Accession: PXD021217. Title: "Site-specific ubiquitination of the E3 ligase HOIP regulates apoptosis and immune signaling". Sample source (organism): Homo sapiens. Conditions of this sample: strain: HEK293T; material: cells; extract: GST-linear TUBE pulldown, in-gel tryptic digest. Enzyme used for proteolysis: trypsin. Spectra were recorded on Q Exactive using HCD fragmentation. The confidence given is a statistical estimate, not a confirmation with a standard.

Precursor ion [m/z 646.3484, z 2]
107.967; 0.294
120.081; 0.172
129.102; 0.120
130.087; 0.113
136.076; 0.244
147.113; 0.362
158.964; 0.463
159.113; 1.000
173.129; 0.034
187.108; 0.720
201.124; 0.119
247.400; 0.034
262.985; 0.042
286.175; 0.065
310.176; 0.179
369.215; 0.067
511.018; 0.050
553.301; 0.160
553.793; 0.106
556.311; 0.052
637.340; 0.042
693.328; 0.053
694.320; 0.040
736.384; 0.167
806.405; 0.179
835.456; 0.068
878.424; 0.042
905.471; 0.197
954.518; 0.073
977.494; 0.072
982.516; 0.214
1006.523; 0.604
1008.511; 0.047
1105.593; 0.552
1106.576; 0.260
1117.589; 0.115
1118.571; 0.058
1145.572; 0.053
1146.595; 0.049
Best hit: SVVTVIDVFYK with a sodium ion in place of a proton (+21.982 Da) (unlocalised)
Certainty: 0.90
Could also be: none close
Protein match: Filaggrin-2 (FLG2, Q5D862); Organism: Homo sapiens; Neutral mass: 1290.682 Da
Assigned peaks:
mz,ion
120.081,Imm-F
129.102,y(1)-H2O
130.087,y(1)-NH3
136.076,Imm-Y
147.113,y(1)
159.113,a(2)
173.129,internal-VT-CO
187.108,b(2)
201.124,internal-VT
286.175,b(3)
310.176,y(2)
369.215,b(4)-H2O
553.301,y(9)++
556.311,y(4)
637.340,precursor-H2O++
693.328,y(5)
736.384,b(7)
806.405,y(6)
835.456,b(8)
905.471,y(7)
982.516,b(9)
1006.523,y(8)
1105.593,y(9)
1117.589,a(10)
1145.572,b(10)